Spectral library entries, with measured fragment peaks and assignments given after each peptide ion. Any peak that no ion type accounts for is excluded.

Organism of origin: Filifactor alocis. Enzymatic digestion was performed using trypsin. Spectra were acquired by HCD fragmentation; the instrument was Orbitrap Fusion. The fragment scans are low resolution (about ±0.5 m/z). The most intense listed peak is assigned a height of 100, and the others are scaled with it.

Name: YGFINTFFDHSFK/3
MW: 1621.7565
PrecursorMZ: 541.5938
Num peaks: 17
147.00 42 y1
220.96 51 b2
294.17 17 y2
363.12 13 y3-H2O
368.04 24 b3
514.41 36 y8++
518.23 41 y4
571.87 41 y9++
633.32 30 y5
780.26 100 y6
781.29 51 y6 iso1
927.27 95 y7
928.40 26 y7 iso1
1028.38 56 y8
1029.39 36 y8 iso1
1142.45 69 y9
1143.52 34 y9 iso1
Probability correct: 0.99

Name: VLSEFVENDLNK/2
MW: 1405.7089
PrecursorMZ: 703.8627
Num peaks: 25
147.04 7 y1
185.13 88 a2
213.16 44 b2
243.18 4 y2-H2O
244.18 5 y2-NH3
261.10 12 y2
282.19 6 b3-H2O
300.20 12 b3
374.14 9 y3
411.25 7 b4-H2O
429.20 4 b4
472.15 5 y4-NH3
548.25 6 a5
586.24 8 y5-NH3
603.35 16 y5
732.31 42 y6
733.28 9 y6 iso1
831.40 32 y7
832.31 10 y7 iso1
978.39 48 y8
979.31 25 y8 iso1
1107.37 18 y9
1108.45 12 y9 iso1
1194.42 100 y10
1195.40 36 y10 iso1
Probability correct: 0.99